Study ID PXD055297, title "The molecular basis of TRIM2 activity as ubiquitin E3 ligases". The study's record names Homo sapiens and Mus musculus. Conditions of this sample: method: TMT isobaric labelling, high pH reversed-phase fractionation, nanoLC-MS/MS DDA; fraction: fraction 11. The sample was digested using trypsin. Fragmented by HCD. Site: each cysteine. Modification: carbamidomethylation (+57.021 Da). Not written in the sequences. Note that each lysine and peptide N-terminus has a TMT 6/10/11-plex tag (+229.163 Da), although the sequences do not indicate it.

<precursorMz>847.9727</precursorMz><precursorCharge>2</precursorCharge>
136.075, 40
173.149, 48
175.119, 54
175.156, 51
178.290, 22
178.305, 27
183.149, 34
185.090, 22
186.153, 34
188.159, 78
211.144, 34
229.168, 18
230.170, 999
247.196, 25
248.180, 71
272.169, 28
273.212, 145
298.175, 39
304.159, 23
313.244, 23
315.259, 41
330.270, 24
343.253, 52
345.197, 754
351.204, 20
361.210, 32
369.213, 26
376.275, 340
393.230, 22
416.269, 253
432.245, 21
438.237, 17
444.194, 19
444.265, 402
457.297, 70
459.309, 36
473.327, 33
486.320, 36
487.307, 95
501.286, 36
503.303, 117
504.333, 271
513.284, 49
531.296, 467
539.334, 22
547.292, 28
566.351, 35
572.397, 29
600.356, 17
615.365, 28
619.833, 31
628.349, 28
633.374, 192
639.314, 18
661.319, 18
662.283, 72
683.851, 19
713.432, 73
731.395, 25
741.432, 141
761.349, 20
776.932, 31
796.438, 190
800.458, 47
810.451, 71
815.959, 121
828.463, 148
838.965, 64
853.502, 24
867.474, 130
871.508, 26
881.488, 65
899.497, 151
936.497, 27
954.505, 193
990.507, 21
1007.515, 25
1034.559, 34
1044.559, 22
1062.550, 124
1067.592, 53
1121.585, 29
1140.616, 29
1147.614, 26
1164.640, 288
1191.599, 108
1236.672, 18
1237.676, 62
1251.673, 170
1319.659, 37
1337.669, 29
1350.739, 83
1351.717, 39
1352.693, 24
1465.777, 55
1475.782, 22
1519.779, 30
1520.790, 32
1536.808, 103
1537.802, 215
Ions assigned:
- 376.275: y1
- 504.333: y2
- 633.374: y3
- 796.438: y4
- 867.474: y5
- 954.505: y6
- 1067.592: y7
- 1164.640: y8
- 1251.673: y9
- 1350.739: y10
- 345.197: b1
- 444.265: b2
- 531.296: b3
- 628.349: b4
- 741.432: b5
- 828.463: b6
- 899.497: b7
- 1191.599: b9
- 1319.659: b10
- 486.320: y2-H2O
- 487.307: y2-NH3
- 615.365: y3-H2O
- 936.497: y6-H2O
- 1147.614: y8-NH3
- 513.284: b3-H2O
- 810.451: b6-H2O
- 881.488: b7-H2O
- 1044.559: b8-H2O
- 416.269: a2
- 503.303: a3
- 600.356: a4
- 713.432: a5
- 871.508: a7
- 838.965: precursor-H2O²⁺
- 183.149: int PL-CO
- 185.090: int SP
- 211.144: int PL
- 298.175: int SPL
- 369.213: int PLSA
- 661.319: int PLSAYE
- 136.075: imm Y
- 230.170: intact tag
Call: DVSPLSAYEQK [0.99]
Theoretical neutral mass: 1693.9292 Da
Precursor error: +0.9 ppm
Intensity explained: 72%
Backbone bonds with an ion: 10 of 10
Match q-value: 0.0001
Taxon: Mus musculus
Order not fixed by the main ion series: none